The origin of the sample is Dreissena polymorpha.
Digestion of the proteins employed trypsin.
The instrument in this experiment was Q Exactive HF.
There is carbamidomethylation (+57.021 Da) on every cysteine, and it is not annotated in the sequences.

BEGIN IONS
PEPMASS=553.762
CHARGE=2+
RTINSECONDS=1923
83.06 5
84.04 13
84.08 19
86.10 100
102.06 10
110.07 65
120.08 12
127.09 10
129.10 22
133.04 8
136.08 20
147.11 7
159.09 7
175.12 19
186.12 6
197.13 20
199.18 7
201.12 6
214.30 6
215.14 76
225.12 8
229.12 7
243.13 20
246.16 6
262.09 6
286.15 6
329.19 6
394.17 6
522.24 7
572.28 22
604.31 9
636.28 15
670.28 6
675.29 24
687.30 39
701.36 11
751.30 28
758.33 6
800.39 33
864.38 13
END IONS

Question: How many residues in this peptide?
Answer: Number of residues: 9.

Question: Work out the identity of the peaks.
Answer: 84.04 immonium E-H2O, 86.10 immonium L/I, 102.06 a1+, 175.12 y1+, 201.12 internal LD-CO, 215.14 a2+, 225.12 b2-H2O+, 229.12 internal LD, 243.13 b2+, 246.16 y2+, 329.19 y3-CH4SO+, 522.24 y4+, 572.28 y5-CH4SO+, 636.28 y5+, 687.30 y6-CH4SO+, 751.30 y6+, 800.39 y7-CH4SO+, 864.38 y7+

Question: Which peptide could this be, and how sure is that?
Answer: ELLDNEM(+15.99)AR (99%)

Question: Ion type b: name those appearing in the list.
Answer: b2.

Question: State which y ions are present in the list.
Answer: y1, y2, y4, y5, y6 and y7.

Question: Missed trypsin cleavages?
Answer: No missed cleavages.